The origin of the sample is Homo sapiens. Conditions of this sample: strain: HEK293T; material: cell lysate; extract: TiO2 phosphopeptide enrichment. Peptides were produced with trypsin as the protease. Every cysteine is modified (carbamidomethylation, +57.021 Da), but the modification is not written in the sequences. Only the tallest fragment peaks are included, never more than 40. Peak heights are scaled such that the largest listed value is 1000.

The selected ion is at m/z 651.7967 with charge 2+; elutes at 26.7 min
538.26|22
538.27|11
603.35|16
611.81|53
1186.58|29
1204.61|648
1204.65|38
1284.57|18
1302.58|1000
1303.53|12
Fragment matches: y4 = 538.26, precursor = 1302.58
Call: GRLGS(+79.97)VDSFER (55%)
Observed mass: 1301.579 Da